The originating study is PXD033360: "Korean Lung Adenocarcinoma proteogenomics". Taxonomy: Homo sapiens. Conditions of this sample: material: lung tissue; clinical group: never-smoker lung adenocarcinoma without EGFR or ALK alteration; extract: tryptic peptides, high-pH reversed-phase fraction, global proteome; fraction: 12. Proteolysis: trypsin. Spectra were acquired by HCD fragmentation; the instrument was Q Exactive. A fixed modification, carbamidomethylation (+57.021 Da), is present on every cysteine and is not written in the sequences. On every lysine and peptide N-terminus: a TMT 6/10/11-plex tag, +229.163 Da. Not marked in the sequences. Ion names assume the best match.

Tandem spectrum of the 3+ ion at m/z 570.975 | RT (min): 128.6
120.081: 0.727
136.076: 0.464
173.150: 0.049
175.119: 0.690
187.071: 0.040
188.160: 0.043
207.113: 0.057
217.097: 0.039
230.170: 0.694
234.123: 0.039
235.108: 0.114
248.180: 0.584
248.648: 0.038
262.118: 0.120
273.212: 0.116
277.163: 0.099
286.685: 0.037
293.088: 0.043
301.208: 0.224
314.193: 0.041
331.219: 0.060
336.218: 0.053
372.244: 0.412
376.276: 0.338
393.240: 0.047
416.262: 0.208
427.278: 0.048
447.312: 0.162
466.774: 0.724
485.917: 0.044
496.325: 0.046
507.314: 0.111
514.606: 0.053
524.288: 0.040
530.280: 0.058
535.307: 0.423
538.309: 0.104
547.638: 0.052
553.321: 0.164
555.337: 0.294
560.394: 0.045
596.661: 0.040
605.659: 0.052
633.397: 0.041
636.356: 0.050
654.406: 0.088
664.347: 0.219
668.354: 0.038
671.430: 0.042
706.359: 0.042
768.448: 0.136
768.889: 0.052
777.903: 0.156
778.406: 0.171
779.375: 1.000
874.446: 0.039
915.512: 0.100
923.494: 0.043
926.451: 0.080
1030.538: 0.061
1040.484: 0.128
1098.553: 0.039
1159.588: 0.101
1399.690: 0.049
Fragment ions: 175.119 is y_1, 331.219 is y_2, 286.685 is y_4++, 671.430 is y_5, 336.218 is y_5++, 393.240 is y_6++, 466.774 is y_7++, 524.288 is y_8++, 301.208 is b_1, 372.244 is b_2, 535.307 is b_3, 664.347 is b_4, 779.375 is b_5, 926.451 is b_6, 1040.484 is b_7, 314.193 is y_2-NH3, 427.278 is y_3-NH3, 555.337 is y_4-NH3, 654.406 is y_5-NH3, 768.448 is y_6-NH3, 915.512 is y_7-NH3, 1030.538 is y_8-NH3, 1159.588 is y_9-NH3, 273.212 is a_1, 507.314 is a_3, 636.356 is a_4, 207.113 is AY-CO internal, 234.123 is FN-CO internal, 235.108 is AY internal, 262.118 is FN internal, 120.081 is F immonium, 136.076 is Y immonium, 230.170 is intact tag
Peptide: AAYEDFNVQLRR
Match confidence: 0.99
Runners-up: n/a
Monoisotopic mass: 1709.9052 Da
Protein match: Mucin-5B (MUC5B, Q9HC84)
Measured neutral mass: 1709.903 Da
Order not shown by the fragments: Q9-L10